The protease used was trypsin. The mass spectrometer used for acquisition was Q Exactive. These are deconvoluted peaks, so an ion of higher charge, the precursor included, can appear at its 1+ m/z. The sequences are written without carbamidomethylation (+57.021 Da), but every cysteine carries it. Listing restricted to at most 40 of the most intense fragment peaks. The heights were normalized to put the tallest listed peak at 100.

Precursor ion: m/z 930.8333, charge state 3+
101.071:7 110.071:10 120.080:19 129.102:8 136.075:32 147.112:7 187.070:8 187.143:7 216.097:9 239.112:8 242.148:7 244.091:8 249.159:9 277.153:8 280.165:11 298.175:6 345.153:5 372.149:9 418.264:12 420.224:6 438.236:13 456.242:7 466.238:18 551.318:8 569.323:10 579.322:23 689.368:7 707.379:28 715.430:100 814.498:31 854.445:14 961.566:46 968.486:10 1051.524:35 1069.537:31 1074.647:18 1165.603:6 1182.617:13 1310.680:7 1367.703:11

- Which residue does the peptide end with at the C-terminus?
  Lysine, K.

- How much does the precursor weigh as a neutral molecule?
  The neutral mass is 2789.478 Da, from (m/z − 1.00728) × 3.

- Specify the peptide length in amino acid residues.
  Peptide length = 25 residues.

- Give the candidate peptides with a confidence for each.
  HTNILQFNTLQGGEYLFVPSLSALK
How sure: near certain

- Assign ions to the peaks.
  - 147.112: y1
- 418.264: y4
- 715.430: y7
- 814.498: y8
- 961.566: y9
- 1074.647: y10
- 239.112: b2
- 466.238: b4
- 579.322: b5
- 707.379: b6
- 854.445: b7
- 968.486: b8
- 1069.537: b9
- 1182.617: b10
- 1310.680: b11
- 1367.703: b12
- 129.102: y1-H2O
- 689.368: b6-H2O
- 1051.524: b9-H2O
- 1165.603: b10-NH3
- 187.070: GE internal
- 216.097: TN internal
- 242.148: LQ internal
- 244.091: GGE internal
- 249.159: YL-CO internal
- 277.153: YL internal
- 280.165: PSL-H2O internal
- 298.175: PSL internal
- 372.149: QGGE internal
- 456.242: PSLSA internal
- 569.323: PSLSAL internal
- 101.071: immonium Q
- 110.071: immonium H
- 120.080: immonium F
- 136.075: immonium Y